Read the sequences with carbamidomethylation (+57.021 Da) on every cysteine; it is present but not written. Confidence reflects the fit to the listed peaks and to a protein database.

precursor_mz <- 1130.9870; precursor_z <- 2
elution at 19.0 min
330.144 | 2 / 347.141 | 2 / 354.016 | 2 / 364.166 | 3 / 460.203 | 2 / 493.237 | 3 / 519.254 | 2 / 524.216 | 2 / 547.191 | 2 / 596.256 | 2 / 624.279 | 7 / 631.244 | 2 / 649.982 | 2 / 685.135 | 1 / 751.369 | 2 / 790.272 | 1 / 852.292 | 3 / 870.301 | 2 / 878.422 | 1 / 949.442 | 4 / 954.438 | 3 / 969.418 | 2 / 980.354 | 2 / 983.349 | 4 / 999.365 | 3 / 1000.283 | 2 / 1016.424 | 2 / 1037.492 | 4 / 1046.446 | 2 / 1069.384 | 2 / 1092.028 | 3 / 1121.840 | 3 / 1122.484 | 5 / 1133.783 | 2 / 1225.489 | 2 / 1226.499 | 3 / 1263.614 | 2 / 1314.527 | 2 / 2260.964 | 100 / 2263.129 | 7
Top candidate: TGSMFACDQAGVSPDIMCVSK (confidence 0.90)
Modified residues: only the fixed ones | Calculated mass: 2259.9632 Da | Precursor error: -1.7 ppm | Share of listed intensity explained: 68% | Precursor neutral mass: 2259.959 Da
Matched peaks:
493.24,y4
524.22,b5
624.28,y5
852.29,b8-H2O
870.30,b8
949.44,y8
980.35,b9-H2O
1069.38,b10
1122.48,prec-NH3²⁺
1225.49,b12
1226.50,b12 13C
1263.61,y12
2260.96,prec

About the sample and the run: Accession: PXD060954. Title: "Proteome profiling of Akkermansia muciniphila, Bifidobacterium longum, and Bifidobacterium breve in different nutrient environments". The specimen is from Akkermansia muciniphila ATCC BAA-835. Sample details: strain: ATCC BAA-835; treatment: monoculture; medium: BHI base medium; material: cell pellet; time: 24 h. Proteins were cut into peptides with trypsin. Instrument used: timsTOF Pro.